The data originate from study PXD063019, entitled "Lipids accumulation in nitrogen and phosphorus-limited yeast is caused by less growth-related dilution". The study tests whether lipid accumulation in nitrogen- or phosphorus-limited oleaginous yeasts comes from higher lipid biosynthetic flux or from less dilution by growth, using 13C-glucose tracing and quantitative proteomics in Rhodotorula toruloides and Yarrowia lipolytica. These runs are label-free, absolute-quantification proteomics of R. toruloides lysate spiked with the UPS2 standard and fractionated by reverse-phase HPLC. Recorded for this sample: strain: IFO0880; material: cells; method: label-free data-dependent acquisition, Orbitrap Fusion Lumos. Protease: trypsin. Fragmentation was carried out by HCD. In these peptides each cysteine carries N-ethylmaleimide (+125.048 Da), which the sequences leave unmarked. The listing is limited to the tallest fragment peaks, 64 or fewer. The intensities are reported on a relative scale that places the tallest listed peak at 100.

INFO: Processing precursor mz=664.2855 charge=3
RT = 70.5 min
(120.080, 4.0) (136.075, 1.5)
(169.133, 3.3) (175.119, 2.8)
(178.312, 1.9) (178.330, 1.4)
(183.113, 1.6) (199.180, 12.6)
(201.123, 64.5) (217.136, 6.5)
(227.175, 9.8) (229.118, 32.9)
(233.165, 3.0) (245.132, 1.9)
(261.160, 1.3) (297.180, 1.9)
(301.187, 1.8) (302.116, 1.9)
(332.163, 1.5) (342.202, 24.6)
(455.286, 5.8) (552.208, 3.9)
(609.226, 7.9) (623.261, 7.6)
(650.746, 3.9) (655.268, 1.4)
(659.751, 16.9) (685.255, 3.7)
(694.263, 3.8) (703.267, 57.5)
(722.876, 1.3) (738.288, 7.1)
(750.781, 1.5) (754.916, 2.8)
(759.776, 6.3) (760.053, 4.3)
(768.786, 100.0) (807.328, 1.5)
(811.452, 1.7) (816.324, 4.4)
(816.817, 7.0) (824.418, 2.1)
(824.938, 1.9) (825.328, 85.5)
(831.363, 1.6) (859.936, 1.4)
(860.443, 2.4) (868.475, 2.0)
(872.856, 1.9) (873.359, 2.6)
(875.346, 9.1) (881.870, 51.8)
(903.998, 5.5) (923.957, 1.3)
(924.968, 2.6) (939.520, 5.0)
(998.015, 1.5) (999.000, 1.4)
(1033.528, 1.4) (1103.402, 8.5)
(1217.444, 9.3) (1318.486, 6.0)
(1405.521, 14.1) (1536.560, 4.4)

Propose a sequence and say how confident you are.
DIILMSTNCHDCGYR (0.99)

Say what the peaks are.
175.119 = y1; 623.261 = y4; 738.288 = y5; 875.346 = y6; 1103.402 = y7; 552.208 = y7++; 1217.444 = y8; 609.226 = y8++; 1318.486 = y9; 659.751 = y9++; 1405.521 = y10; 703.267 = y10++; 1536.560 = y11; 768.786 = y11++; 825.328 = y12++; 881.870 = y13++; 229.118 = b2; 342.202 = b3; 455.286 = b4; 650.746 = y9-H2O++; 694.263 = y10-H2O++; 759.776 = y11-H2O++; 816.324 = y12-H2O++; 816.817 = y12-NH3++; 873.359 = y13-NH3++; 201.123 = a2; 199.180 = internal II-CO; 217.136 = internal LM-CO; 227.175 = internal II; 245.132 = internal LM; 332.163 = internal LMS; 136.075 = immonium Y

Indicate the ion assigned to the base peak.
m/z 768.786 is identified as y11++, representing the last 11 residues (MSTNCHDCGYR), charge 2+.